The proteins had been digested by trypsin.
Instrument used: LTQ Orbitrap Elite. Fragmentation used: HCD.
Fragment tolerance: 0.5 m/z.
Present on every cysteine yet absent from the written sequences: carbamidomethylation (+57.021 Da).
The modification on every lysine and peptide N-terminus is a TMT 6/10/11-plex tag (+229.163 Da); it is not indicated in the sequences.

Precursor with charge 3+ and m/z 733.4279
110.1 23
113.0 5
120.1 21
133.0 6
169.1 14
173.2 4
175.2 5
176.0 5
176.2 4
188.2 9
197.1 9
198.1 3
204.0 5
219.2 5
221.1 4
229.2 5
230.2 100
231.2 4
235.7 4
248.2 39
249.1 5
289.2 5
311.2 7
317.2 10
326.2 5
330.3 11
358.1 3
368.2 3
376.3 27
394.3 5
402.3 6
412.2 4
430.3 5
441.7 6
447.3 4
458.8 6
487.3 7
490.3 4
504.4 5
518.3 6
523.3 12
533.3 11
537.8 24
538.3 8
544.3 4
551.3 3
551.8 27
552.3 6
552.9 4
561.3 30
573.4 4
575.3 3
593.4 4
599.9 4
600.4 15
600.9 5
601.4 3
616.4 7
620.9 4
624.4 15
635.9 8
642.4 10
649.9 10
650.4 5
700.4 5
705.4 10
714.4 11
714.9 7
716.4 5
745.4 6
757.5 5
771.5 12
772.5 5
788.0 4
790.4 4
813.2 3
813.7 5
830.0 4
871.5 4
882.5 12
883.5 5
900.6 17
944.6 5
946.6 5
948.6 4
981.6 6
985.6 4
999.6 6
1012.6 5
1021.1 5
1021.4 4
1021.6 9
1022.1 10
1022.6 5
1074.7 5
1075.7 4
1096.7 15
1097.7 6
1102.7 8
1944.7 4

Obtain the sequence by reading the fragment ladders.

The precursor ion at m/z 733.4279 carries charge 3+, so its neutral mass is 2197.262 Da.

With water plus a proton (19.018) as the starting point, the y ladder from the C-terminus reads:
y1 376.3: +357.3 = K(+229.16)
y2 523.3: +147.0 = F
y3 624.4: +101.1 = T
y4 771.5: +147.1 = F
y5 900.6: +129.1 = E
y6 999.6: +99.0 = V
y7 1096.7: +97.1 = P
How far from the last y ion to MH+? 1101.6 = an open gap

Reading from the N-terminal end, the b series starts at a proton (1.007):
b1 317.2: +316.2 = S with the terminal +229.16
b2 430.3: +113.1 = L/I
b ion 1102.7: +672.4 = an open gap

Reading, N- to C-terminus: SL[gap 672.4]PVEFTFK (unresolved stretches are given as masses). L = Leu or Ile.

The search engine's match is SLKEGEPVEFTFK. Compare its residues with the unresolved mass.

- K(tmt)EGE: calculated 672.365, observed 672.4
The whole peptide comes to 2197.260 Da, against 2197.262 measured.

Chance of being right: 99%
Annotation: y1 376.3, y2 523.3, y3 624.4, y4 771.5, y5 900.6, y6 999.6, y7 1096.7, b1 317.2, b2 430.3, b3(2+) 394.3, b4(2+) 458.8, b5(2+) 487.3, b6 1102.7, b6(2+) 551.8, b7(2+) 600.4, b8(2+) 649.9, b9(2+) 714.4, b10(2+) 788.0, y5-H2O 882.5, y6-H2O 981.6, b2-H2O 412.2, b9-H2O(2+) 705.4, a1 289.2, a2 402.3, F immonium 120.1, y4 iso1 772.5, y7 iso1 1097.7